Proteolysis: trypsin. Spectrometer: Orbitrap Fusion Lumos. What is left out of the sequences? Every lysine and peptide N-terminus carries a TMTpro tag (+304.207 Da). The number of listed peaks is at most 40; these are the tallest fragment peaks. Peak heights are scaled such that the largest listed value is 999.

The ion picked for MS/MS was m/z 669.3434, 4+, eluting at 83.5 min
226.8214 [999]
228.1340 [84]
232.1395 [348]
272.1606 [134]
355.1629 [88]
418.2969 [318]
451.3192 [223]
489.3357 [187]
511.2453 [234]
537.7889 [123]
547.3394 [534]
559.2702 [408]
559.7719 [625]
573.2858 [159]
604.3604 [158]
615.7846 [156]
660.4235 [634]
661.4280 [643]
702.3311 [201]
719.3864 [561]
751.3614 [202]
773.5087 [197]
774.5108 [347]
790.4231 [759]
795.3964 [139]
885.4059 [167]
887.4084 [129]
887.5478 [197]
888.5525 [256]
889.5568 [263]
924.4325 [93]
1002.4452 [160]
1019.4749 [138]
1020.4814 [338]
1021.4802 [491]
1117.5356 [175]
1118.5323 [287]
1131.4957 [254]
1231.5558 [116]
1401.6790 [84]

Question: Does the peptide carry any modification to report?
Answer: Negative.

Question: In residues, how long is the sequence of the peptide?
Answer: The peptide is 21 residues long.

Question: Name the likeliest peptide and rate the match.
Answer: LADDALNGVTGLVEYHEHFNR
Reliability: secure

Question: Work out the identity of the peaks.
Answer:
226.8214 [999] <?>
228.1340 [84] <?>
232.1395 [348] <?>
272.1606 [134] <internal-TGL>
355.1629 [88] <?>
418.2969 [318] <b1>
451.3192 [223] <?>
489.3357 [187] <b2>
511.2453 [234] <?>
537.7889 [123] <?>
547.3394 [534] <?>
559.2702 [408] <?>
559.7719 [625] <?>
573.2858 [159] <y4>
604.3604 [158] <b3>
615.7846 [156] <y9++>
660.4235 [634] <?>
661.4280 [643] <?>
702.3311 [201] <y5>
719.3864 [561] <b4>
751.3614 [202] <y12++>
773.5087 [197] <?>
774.5108 [347] <?>
790.4231 [759] <b5>
795.3964 [139] <?>
885.4059 [167] <?>
887.4084 [129] <?>
887.5478 [197] <?>
888.5525 [256] <?>
889.5568 [263] <?>
924.4325 [93] <?>
1002.4452 [160] <y7>
1019.4749 [138] <?>
1020.4814 [338] <?>
1021.4802 [491] <?>
1117.5356 [175] <?>
1118.5323 [287] <?>
1131.4957 [254] <y8>
1231.5558 [116] <?>
1401.6790 [84] <?>
Probably mixed in: LELINPPEEAFVDGR/3 at m/z 668.36, with 232.1395 y2, 547.3394 b2, 660.4235 b3, 773.5087 b4, 887.5478 b5, 1019.4749 y9